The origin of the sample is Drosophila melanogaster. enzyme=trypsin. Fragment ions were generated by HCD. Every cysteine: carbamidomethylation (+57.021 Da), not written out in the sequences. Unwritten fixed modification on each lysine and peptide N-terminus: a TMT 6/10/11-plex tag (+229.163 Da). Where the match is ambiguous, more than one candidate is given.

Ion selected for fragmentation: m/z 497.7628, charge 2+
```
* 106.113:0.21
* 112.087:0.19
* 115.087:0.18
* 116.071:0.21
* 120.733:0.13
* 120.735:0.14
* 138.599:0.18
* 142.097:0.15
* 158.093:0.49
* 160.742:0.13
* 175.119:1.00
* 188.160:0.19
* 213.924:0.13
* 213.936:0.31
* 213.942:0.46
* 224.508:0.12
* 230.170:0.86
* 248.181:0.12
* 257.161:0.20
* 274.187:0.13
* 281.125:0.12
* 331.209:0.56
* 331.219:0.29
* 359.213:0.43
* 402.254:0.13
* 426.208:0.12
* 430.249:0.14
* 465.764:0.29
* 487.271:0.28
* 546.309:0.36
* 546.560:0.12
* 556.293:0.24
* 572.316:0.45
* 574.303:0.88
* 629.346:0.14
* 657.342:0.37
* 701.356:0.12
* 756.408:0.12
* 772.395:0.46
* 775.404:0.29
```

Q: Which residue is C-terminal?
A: Residue: arginine (R).

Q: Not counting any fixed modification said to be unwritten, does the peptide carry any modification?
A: Yes, record oxidation on M5.

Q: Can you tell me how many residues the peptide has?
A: The peptide has 7 residues.

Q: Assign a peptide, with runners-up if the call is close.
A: EAGSM(ox)VR (confident)

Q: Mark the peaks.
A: y1 = 175.119 | y2 = 274.187 | b1 = 359.213 | b2 = 430.249 | b3 = 487.271 | b4 = 574.303 | y1-NH3 = 158.093 | y2-NH3 = 257.161 | y6-CH4SO = 572.316 | b4-H2O = 556.293 | b5-CH4SO = 657.342 | b6-CH4SO = 756.408 | a1 = 331.219 | a2 = 402.254 | a4 = 546.309 | prec-CH4SO++ = 465.764 | imm. R-NH3 = 112.087 | tag ion = 230.170

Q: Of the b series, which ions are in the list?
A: b1, b2, b3 and b4.

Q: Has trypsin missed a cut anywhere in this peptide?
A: Count: 0.

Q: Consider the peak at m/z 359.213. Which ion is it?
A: The peak at m/z 359.213 comes from b1, that is, the first residue (E), charge 1+.